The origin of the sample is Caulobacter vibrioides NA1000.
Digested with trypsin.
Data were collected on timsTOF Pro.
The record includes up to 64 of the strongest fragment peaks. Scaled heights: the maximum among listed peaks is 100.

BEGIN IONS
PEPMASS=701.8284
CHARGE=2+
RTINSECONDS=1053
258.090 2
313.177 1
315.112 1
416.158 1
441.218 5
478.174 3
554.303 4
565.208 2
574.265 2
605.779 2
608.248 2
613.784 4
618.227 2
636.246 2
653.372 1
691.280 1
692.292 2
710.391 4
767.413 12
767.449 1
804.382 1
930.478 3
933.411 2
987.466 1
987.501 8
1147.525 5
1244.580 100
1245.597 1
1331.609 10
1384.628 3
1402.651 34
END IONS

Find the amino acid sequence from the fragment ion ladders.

The precursor m/z of 701.8284 at charge 2+ translates to a neutral mass of 1401.642 Da.

Stepping through the y ions from the C-terminus, beginning from water plus a proton (19.018):
y(n) 441.218: +422.200 = residues left unassigned
y(n) 554.303: +113.085 = L/I
y(n) 653.372: +99.069 = V
y(n) 710.391: +57.019 = G
y(n) 767.413: +57.022 = G
y(n) 930.478: +163.065 = Y
y(n) 987.501: +57.023 = G
y(n) 1147.525: +160.024 = C(+57.02)
y(n) 1244.580: +97.055 = P
y(n) 1331.609: +87.029 = S
Delta (MH+ - last y): 71.04 = A

Starting from a proton (1.007), the b series reads from the N-terminus:
b(n) 416.158: +415.151 = residues left unassigned
b(n) 636.246: +220.088 = maybe G + Y; order not shown

The steps fix ASPC(cam)GYGGVL<422.200>, where a mass stands for residues that they leave open. Leu and Ile weigh the same, so both are written L.

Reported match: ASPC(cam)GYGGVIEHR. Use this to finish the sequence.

422.200: EHR, 422.203 by calculation
Calculated mass 1401.646 Da; observed 1401.642 Da.

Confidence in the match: very strong
Ion assignments: y3 = 441.22 | y4 = 554.30 | y5 = 653.37 | y6 = 710.39 | y7 = 767.41 | y8 = 930.48 | y9 = 987.50 | y10 = 1147.53 | y10^2 = 574.27 | y11 = 1244.58 | y12 = 1331.61 | b4 = 416.16 | b6 = 636.25 | y11-18^2 = 613.78 | b6-18 = 618.23 | a6 = 608.25 | precursor = 1402.65 | int(PC(cam)) = 258.09 | int(PC(cam)G) = 315.11 | int(PC(cam)GY) = 478.17